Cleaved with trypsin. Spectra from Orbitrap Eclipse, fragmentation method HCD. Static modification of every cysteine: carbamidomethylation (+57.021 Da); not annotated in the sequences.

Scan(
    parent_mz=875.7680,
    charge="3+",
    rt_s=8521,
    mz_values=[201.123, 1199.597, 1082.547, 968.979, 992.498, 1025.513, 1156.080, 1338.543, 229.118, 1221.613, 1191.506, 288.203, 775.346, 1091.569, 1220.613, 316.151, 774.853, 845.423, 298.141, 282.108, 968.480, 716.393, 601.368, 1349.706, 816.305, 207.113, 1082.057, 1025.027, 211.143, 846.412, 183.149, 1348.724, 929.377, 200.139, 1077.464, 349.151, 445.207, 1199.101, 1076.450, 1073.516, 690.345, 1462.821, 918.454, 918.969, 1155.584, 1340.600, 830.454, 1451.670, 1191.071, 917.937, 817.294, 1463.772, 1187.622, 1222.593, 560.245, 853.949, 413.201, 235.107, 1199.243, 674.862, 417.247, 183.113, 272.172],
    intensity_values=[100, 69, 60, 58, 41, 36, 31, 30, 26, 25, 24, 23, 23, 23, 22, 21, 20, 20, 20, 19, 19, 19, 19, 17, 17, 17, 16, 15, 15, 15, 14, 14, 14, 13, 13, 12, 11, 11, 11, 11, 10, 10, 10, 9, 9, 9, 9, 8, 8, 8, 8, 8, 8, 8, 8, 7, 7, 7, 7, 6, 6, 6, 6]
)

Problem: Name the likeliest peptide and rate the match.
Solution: N[Deamidated]LSFNITEDELKEVFEDALEIR 98%

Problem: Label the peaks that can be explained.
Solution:
- 201.12: a2
- 207.11: int SF-CO
- 229.12: b2
- 235.11: int SF
- 288.20: y2
- 298.14: b3-H2O
- 316.15: b3
- 349.15: int SFN
- 417.25: y3
- 445.21: b4-H2O
- 560.25: b5-NH3
- 601.37: y5
- 674.86: y11++
- 690.35: b6
- 716.39: y6
- 845.42: y7
- 968.48: y16++
- 992.50: y8
- 1025.03: y17++
- 1073.52: y18-NH3++
- 1082.06: y18++
- 1091.57: y9
- 1155.58: y19++
- 1199.10: y20++
- 1220.61: y10
- 1221.61: y10 M+1
- 1348.72: y11

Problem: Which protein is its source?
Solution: Nucleolin (Ncl, A0A8C2QPD9), residues 401 to 422 (shared; other genes: 4).

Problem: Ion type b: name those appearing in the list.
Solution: b2, b3 and b6.

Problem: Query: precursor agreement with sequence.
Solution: We calculate m/z 875.7692, so the error is -1.4 ppm.